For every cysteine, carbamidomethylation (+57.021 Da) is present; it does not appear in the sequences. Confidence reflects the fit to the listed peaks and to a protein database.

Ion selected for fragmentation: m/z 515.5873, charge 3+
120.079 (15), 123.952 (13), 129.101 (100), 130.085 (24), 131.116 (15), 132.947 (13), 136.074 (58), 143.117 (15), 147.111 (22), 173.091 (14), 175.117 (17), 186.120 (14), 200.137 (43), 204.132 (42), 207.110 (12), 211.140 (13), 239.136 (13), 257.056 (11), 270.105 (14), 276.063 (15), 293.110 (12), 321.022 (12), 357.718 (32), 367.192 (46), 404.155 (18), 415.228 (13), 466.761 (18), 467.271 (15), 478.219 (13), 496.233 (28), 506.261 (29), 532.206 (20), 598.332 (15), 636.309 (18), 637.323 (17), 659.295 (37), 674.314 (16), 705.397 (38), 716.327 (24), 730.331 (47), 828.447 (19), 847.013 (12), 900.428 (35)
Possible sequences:
1. ICDKQGIAYEYGK, probability 0.99
Backbone bonds with an ion: 9 of 12 | Source protein: Trifunctional UDP-glucose 4,6-dehydratase/UDP-4-keto-6-deoxy-D-glucose 3,5-epimerase/UDP-4-keto-L-rhamnose-reductase RHM1 (RHM1, Q9SYM5) | Protein positions: 403-415 | Organism: Arabidopsis thaliana
Assignments:
* 147.111 = y1+
* 204.132 = y2+
* 367.192 = y3+
* 496.233 = y4+
* 659.295 = y5+
* 730.331 = y6+
* 900.428 = y8+
* 636.309 = y11++
* 716.327 = y12++
* 129.101 = y1-H2O+
* 130.085 = y1-NH3+
* 186.120 = y2-H2O+
* 478.219 = y4-H2O+
* 404.155 = int CDK
* 136.074 = Y immonium

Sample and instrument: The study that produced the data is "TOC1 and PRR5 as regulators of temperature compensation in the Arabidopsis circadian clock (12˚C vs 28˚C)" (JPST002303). organism=Arabidopsis thaliana. Protease for the digest: trypsin. The peptide ions were fragmented by HCD; the mass spectrometer was Orbitrap Exploris 480.